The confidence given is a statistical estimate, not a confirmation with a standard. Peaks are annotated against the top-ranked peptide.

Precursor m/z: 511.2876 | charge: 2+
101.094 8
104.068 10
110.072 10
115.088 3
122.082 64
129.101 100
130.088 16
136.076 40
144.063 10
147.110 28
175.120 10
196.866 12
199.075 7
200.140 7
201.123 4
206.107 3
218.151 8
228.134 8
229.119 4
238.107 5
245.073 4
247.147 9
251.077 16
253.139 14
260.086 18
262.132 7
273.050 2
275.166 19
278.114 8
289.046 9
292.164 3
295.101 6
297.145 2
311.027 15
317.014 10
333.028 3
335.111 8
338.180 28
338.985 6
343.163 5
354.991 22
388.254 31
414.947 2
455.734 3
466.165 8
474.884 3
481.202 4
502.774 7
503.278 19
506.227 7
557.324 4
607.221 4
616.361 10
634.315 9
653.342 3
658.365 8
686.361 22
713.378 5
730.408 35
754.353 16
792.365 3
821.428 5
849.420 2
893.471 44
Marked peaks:
* 147.110 = y1
* 218.151 = y2
* 388.254 = y4
* 503.278 = y5
* 616.361 = y6
* 730.408 = y7
* 893.471 = y8
* 292.164 = b2
* 634.315 = b5
* 129.101 = y1-18
* 130.088 = y1-17
* 200.140 = y2-18
* 201.123 = y2-17
* 713.378 = y7-17
* 502.774 = prec-17(2+)
* 343.163 = internal NID
* 136.076 = immonium Y
ID: KYNIDLGAK
Assignment confidence: almost certain, 99%
Modifications: none | Calculated mass: 1020.5604 Da | Error: +0.2 ppm | Intensity explained: 45% | Bonds covered: 7 of 8 | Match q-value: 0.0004 | Order taken from the database: L6-G7

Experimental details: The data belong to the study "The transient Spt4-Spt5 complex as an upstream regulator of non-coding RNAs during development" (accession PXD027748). Sample: Paramecium tetraurelia. Proteolysis was carried out with trypsin. Note that the instrument was Q Exactive.